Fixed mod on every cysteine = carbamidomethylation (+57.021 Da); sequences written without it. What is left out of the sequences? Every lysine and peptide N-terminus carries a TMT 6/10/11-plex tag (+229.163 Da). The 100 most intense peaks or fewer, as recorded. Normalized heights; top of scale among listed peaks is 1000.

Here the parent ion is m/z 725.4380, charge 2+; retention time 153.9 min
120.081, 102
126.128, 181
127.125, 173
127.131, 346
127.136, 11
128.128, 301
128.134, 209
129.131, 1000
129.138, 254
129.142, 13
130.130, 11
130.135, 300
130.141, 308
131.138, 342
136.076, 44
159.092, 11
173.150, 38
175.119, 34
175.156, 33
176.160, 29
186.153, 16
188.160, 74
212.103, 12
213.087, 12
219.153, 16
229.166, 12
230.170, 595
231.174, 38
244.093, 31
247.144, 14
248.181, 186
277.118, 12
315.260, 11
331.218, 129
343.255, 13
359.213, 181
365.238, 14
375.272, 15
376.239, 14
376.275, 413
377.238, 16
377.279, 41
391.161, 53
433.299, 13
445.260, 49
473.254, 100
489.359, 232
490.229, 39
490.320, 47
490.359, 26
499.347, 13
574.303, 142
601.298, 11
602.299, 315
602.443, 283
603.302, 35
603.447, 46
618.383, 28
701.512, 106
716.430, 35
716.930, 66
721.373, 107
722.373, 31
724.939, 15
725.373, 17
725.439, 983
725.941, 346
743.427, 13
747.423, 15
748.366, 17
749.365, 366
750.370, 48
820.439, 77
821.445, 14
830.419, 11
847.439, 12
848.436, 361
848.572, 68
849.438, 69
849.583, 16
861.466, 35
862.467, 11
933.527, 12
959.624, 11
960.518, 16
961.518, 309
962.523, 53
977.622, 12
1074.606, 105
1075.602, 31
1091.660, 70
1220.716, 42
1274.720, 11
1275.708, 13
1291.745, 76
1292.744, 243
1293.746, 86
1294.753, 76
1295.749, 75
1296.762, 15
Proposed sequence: ENEFVLIK
Est. probability: 0.98
Could also be: none
Modifications: only the fixed ones
Formula: C62[13C]8H114N12[15N]2O18
Precursor mass error: -2.1 ppm
Explained intensity: 86%
Observed mass: 1448.861 Da
Peptide ends: one end was not made by the enzyme
Order not shown by the fragments: none
What each peak is: 376.275 [y_1]; 489.359 [y_2]; 602.443 [y_3]; 701.512 [y_4]; 977.622 [y_6]; 1091.660 [y_7]; 359.213 [b_1]; 473.254 [b_2]; 602.299 [b_3]; 749.365 [b_4]; 848.436 [b_5]; 961.518 [b_6]; 1074.606 [b_7]; 830.419 [b_5-H2O]; 331.218 [a_1]; 445.260 [a_2]; 574.303 [a_3]; 721.373 [a_4]; 820.439 [a_5]; 933.527 [a_6]; 716.430 [p-H2O++]; 716.930 [p-NH3++]; 725.439 [p++]; 244.093 [int. NE]; 247.144 [int. FV]; 277.118 [int. EF]; 391.161 [int. NEF]; 490.229 [int. NEFV]; 120.081 [imm(F)]; 230.170 [cleaved tag]; 126.128 [tag reporter]; 127.125 [tag reporter]; 127.131 [tag reporter]; 127.136 [tag reporter]; 128.128 [tag reporter]; 128.134 [tag reporter]; 129.131 [tag reporter]; 129.138 [tag reporter]; 129.142 [tag reporter]; 130.130 [tag reporter]; 130.135 [tag reporter]; 130.141 [tag reporter]; 131.138 [tag reporter]; 231.174 [cleaved tag isotope]; 377.279 [y_1 isotope]; 490.359 [y_2 isotope]; 603.302 [b_3 isotope]; 603.447 [y_3 isotope]; 722.373 [a_4 isotope]; 725.941 [p++ isotope]; 750.370 [b_4 isotope]; 821.445 [a_5 isotope]; 849.438 [b_5 isotope]; 962.523 [b_6 isotope]; 1075.602 [b_7 isotope]

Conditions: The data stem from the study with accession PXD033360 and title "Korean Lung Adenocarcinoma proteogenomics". Biological source: Homo sapiens. Recorded for this sample: material: lung tissue; clinical group: never-smoker lung adenocarcinoma without EGFR or ALK alteration; extract: tryptic peptides, high-pH reversed-phase fraction, global proteome; fraction: 16. The protease used was trypsin. Fragment spectra were generated by HCD and measured on Q Exactive.